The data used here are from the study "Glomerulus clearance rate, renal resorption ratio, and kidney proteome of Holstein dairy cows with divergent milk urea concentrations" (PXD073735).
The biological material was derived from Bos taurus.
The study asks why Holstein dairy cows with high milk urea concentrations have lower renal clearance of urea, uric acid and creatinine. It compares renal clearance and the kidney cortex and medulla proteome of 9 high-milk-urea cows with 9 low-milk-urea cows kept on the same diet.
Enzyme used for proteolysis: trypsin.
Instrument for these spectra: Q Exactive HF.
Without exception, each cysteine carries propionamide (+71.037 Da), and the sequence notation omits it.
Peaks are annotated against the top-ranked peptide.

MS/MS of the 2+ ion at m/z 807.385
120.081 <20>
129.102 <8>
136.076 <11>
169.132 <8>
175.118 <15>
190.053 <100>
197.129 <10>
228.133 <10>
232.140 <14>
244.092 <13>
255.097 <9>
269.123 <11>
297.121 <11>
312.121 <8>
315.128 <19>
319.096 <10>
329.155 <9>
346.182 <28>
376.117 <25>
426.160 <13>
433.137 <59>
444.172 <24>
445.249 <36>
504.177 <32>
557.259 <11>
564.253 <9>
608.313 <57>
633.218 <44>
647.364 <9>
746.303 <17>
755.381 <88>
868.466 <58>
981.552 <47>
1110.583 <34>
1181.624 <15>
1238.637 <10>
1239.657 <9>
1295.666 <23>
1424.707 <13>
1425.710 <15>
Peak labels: 120.081 imm. F; 136.076 imm. Y; 175.118 y1; 190.053 b1; 232.140 y2; 244.092 int. EGG; 255.097 b2-CH4SO; 315.128 int. EGGA; 319.096 b2; 329.155 y3-NH3; 346.182 y3; 376.117 b3; 433.137 b4; 445.249 y4; 504.177 b5; 608.313 y5; 633.218 b6; 746.303 b7; 755.381 y6; 868.466 y7; 981.552 y8; 1110.583 y9; 1181.624 y10; 1238.637 y11; 1295.666 y12; 1424.707 y13; 1425.710 y13+i
Peptide call: [Acetyl]-M[Oxidation]EGGAELLFYVNGR
ID confidence: 99%
Elemental formula: C71H108N18O23S | Monoisotopic mass: 1612.7555 Da | Intensity explained: 85% | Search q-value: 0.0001 | Stretches of unproven order: none